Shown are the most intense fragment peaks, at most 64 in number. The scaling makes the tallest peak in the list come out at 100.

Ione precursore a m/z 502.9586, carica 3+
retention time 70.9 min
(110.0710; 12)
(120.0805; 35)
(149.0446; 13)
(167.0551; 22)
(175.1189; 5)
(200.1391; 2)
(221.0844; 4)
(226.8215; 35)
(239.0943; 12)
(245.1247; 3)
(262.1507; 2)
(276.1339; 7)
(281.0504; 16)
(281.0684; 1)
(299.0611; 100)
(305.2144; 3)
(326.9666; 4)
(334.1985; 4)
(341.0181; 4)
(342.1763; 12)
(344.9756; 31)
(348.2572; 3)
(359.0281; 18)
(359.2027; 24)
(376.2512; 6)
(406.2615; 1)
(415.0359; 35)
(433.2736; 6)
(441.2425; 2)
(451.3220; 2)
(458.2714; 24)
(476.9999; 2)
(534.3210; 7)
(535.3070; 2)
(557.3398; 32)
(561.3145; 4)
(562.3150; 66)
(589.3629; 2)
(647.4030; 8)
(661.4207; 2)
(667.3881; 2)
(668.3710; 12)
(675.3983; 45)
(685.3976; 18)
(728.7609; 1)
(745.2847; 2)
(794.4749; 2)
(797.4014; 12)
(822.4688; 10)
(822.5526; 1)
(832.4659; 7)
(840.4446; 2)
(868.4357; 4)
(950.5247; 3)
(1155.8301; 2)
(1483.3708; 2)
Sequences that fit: {"(+304.21)-AGEIFQVVPSR": 0.99}
Modifications: a TMTpro tag on the N-terminus | Molecular formula: C62[13C]7H112N16[15N]2O19 | Calculated monoisotopic mass: 1505.8527 Da | Share of listed intensity explained: 50% | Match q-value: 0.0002
Fragment matches:
F immonium	120.0805
y1	175.1189
y2-NH3	245.1247
y2	262.1507
int. FQ	276.1339
tag ion	305.2144
y6-H2O(2+)	334.1985
y3-NH3	342.1763
a1	348.2572
y3	359.2027
b1	376.2512
b2	433.2736
y4-NH3	441.2425
y4	458.2714
a3	534.3210
y5	557.3398
b3	562.3150
a4	647.4030
y6-H2O	667.3881
y6-NH3	668.3710
b4	675.3983
y6	685.3976
a5	794.4749
b5	822.4688
y7	832.4659
b6	950.5247

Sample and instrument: Protease used: trypsin. Note that the instrument was Orbitrap Fusion Lumos.